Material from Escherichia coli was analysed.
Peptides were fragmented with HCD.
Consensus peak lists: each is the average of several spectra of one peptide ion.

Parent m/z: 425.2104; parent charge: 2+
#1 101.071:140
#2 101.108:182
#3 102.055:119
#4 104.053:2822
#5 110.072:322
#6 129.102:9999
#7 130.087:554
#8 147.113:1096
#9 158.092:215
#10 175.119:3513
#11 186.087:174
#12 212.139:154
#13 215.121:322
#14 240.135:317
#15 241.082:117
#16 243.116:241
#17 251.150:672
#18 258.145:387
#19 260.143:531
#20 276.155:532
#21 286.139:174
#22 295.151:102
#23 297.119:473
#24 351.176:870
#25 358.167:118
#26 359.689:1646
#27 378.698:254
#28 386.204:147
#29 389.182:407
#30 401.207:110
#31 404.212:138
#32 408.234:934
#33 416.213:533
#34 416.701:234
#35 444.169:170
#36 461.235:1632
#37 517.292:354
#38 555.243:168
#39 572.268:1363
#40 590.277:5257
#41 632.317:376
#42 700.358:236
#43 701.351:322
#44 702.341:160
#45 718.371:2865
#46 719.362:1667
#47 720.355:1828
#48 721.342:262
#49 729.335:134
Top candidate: MKEGQEK, 0.99
Formula: C34H60N10O13S | Monoisotopic mass: 848.4062 Da | Explained intensity: 71% | Bonds covered: 6 of 6 | Protein: Chaperone protein HtpG (htpG, P0A6Z3) | Protein's organism: Escherichia coli | Residues the ladder does not order: none
Annotated peaks:
y1+: 147.11
y2+: 276.16
y3+: 404.21
y4+: 461.24
y5+: 590.28
y6+: 718.37
y6++: 359.69
b2+: 260.14
b3+: 389.18
y1-H2O+: 129.10
y1-NH3+: 130.09
y2-H2O+: 258.15
y3-H2O+: 386.20
y5-H2O+: 572.27
y6-H2O+: 700.36
y6-NH3+: 701.35
y6-NH3++: 351.18
b2-NH3+: 243.12
parent-NH3++: 416.70
internal-GQ-CO: 158.09
internal-GQ: 186.09
internal-EGQE: 444.17
imm Q: 101.07
imm K: 101.11
imm E: 102.06
imm M: 104.05